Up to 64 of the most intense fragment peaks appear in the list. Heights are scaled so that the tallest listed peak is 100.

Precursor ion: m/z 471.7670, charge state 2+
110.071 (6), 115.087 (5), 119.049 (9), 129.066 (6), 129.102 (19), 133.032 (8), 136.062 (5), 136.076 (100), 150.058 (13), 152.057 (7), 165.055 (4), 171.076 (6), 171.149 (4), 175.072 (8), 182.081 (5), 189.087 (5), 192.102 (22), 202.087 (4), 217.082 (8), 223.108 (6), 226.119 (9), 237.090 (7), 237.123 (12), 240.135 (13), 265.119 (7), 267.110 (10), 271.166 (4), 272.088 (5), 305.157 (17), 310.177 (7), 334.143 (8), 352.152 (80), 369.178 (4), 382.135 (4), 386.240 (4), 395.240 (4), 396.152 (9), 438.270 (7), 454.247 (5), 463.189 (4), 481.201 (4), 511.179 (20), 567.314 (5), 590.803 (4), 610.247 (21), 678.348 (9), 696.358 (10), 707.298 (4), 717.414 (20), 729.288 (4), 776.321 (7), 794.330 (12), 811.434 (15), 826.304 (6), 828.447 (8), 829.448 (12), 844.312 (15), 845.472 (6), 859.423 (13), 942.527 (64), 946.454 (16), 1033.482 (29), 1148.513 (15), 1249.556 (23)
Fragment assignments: 717.414: y6, 845.472: y7 +Q, 226.119: b2 +PQ, 811.434: b7, 828.447: y7-17, 942.527: p
Best hit: PQAEKEKL (85%); another sequence or form (15%)
Mods: none
Calculated mass: 941.5182 Da
Mass error: +1.3 ppm
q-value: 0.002
Source protein: Peroxisome proliferator-activated receptor gamma (PPARG, P37231)
Taxon: Homo sapiens
Stretches of unproven order: A3-K7
Probable co-eluting peptide: VDEHEPSM (2+, m/z 472.20): 150.058: y1, 237.090: y2, 334.143: y3, 463.189: y4, 481.201: b4, 610.247: b5, 707.298: b6, 729.288: y6, 794.330: b7, 844.312: y7

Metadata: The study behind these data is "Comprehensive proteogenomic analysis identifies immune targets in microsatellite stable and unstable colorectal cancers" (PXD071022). This sample is of Homo sapiens origin. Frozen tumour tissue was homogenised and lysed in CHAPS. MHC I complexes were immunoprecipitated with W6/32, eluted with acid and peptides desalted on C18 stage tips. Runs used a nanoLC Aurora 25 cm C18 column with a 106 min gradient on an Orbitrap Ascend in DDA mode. Recorded for this sample: material: primary tumor tissue (rectum); clinical group: rectum adenocarcinoma; extract: HLA class I peptides (W6/32 immunoprecipitation). These are peptides measured without any protease digest. These spectra were measured on Orbitrap Ascend.